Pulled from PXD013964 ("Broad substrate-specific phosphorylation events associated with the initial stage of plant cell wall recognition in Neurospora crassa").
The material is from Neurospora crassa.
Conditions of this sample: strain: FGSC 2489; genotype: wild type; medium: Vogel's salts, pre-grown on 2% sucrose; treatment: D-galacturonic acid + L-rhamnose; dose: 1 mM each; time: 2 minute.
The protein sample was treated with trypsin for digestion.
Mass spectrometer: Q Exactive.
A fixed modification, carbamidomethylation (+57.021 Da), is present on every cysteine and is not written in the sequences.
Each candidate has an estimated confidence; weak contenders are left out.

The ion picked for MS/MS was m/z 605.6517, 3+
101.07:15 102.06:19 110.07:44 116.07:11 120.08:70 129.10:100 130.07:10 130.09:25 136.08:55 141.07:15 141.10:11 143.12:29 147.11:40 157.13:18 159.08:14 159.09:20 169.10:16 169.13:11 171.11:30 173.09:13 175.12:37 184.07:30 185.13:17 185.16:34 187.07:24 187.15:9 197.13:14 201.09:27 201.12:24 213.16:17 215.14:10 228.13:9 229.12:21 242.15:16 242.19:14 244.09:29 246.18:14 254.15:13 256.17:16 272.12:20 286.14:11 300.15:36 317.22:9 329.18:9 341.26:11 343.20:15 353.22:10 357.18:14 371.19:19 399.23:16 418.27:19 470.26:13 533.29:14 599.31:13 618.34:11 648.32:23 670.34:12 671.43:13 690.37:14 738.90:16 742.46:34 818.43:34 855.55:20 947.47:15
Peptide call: ADLVAEAVVEGLDDTAVK (prob. 99%)
Modified residues: none; Theoretical neutral mass: 1813.9309 Da; Precursor mass error: +1.3 ppm; Bond coverage: 14 of 17; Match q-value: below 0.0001; Protein: NAD dependent epimerase/dehydratase (NCU00360, Q7RZK6); Location: 250-267; Protein's organism: Neurospora crassa
Peak assignments: y1-H2O at 129.10, y1 at 147.11, b3 at 300.15, y8 at 818.43, y1-NH3 at 130.09, y4-NH3²⁺ at 201.12, b2 at 187.07, y6 at 648.32, internal AEA at 272.12, internal VAEA at 371.19, y4 at 418.27, immonium E at 102.06, b4 at 399.23, y9 at 947.47, a2 at 159.08, y5 at 533.29, y2 at 246.18, b6 at 599.31, b5 at 470.26, b7 at 670.34, internal VEG at 286.14, y3 at 317.22